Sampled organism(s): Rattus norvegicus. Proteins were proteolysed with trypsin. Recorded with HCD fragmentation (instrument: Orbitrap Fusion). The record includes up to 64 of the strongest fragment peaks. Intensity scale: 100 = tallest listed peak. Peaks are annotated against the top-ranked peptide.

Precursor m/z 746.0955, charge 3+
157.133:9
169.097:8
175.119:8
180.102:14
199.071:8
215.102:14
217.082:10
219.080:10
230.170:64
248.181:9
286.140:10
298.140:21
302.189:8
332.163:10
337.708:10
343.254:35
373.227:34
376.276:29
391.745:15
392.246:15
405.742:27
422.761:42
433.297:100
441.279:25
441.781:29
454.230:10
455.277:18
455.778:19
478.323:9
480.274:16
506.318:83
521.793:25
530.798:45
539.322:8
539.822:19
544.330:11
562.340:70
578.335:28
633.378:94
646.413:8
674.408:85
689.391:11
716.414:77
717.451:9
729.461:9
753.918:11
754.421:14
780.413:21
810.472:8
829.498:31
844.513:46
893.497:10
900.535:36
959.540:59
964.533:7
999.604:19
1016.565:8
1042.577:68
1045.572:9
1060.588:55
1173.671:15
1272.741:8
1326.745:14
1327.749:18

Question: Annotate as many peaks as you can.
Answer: 433.297 -> y2 | 633.378 -> y4 | 674.408 -> b4 | 506.318 -> b2 | 716.414 -> y5-CH4SO | 562.340 -> y3 | 1042.577 -> b8-H2O | 230.170 -> intact tag | 959.540 -> b7 | 1060.588 -> b8 | 844.513 -> b6 | 900.535 -> y7-CH4SO | 343.254 -> b1 | 829.498 -> y6-CH4SO | 376.276 -> y1 | 780.413 -> y5 | 999.604 -> y8-CH4SO | 1173.671 -> b9 | 215.102 -> int(VD) | 544.330 -> y3-H2O | 454.230 -> int(PAAVD) | 286.140 -> int(AVD) | 893.497 -> y6 | 217.082 -> int(DT) | 219.080 -> int(M[Oxidation]A) | 332.163 -> int(YPA) | 478.323 -> a2 | 169.097 -> int(PA) | 646.413 -> a4 | 1272.741 -> b10 | 199.071 -> int(DT-H2O) | 964.533 -> y7

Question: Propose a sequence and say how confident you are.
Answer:
  [TMT6plex]-LYPAAVDTIVAIM[Oxidation]AEGK[TMT6plex]: 0.99

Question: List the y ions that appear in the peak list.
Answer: y1, y2, y3, y4, y5, y6 and y7.